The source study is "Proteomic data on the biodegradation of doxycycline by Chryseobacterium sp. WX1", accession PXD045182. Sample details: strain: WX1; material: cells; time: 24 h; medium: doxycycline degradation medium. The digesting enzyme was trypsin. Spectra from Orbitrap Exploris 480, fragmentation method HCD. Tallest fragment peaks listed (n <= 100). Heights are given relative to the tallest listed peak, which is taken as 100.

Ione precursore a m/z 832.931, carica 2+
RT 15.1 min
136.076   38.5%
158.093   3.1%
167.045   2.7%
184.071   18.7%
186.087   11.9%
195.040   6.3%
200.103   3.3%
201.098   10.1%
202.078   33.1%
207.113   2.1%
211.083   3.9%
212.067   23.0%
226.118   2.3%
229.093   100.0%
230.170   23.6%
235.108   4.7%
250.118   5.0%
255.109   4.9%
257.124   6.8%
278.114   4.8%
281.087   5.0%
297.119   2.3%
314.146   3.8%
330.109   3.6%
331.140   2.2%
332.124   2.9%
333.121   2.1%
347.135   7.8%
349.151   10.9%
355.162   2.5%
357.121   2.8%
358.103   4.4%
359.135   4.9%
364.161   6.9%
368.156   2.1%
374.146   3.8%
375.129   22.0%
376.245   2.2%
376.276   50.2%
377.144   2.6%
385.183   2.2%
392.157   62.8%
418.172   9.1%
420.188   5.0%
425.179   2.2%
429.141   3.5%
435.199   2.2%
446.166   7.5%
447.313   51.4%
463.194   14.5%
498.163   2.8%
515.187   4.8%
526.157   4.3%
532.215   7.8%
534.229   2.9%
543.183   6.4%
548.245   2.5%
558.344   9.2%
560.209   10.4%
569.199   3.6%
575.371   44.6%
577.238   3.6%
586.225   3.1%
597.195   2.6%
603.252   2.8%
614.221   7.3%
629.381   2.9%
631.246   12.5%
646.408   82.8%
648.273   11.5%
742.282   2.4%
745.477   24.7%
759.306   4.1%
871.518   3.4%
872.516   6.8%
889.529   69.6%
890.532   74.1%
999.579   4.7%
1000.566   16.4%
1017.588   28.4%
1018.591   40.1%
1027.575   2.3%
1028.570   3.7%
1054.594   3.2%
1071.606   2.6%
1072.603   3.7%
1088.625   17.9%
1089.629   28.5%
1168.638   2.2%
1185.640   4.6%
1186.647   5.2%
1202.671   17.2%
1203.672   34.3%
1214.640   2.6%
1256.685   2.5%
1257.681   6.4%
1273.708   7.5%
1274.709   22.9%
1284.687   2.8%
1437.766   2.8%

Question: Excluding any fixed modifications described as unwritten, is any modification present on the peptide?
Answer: Affirmative: a TMT 6/10/11-plex tag on K14.

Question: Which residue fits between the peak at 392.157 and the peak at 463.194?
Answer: It works out to 71.037, which fits alanine (A) (residue mass 71.037).

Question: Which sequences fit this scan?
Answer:
- NNYANAQGSVAQAK(+229.16): 0.99

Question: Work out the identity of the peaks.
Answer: 376.276 y1 | 447.313 y2 | 575.371 y3 | 646.408 y4 | 745.477 y5 | 889.529 y7 | 1017.588 y8 | 1088.625 y9 | 1202.671 y10 | 1273.708 y11 | 229.093 b2 | 392.157 b3 | 463.194 b4 | 577.238 b5 | 648.273 b6 | 558.344 y3-NH3 | 629.381 y4-NH3 | 871.518 y7-H2O | 999.579 y8-H2O | 1000.566 y8-NH3 | 1071.606 y9-NH3 | 1185.640 y10-NH3 | 1256.685 y11-NH3 | 211.083 b2-H2O | 212.067 b2-NH3 | 374.146 b3-H2O | 375.129 b3-NH3 | 446.166 b4-NH3 | 560.209 b5-NH3 | 631.246 b6-NH3 | 759.306 b7-NH3 | 201.098 a2 | 364.161 a3 | 435.199 a4 | 158.093 internal AN-CO | 186.087 internal AN | 200.103 internal AQ | 207.113 internal YA-CO | 235.108 internal YA | 250.118 internal NY-CO | 257.124 internal ANA | 278.114 internal NY | 314.146 internal NAQ | 349.151 internal NYA | 385.183 internal ANAQ | 420.188 internal YANA | 136.076 Imm-Y | 230.170 whole tag | 890.532 y7 isotope | 1186.647 y10-NH3 isotope

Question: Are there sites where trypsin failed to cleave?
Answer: Count: 0.

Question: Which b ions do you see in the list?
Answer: b2, b3, b4, b5 and b6.

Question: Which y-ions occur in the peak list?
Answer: y1, y2, y3, y4, y5, y7, y8, y9, y10 and y11.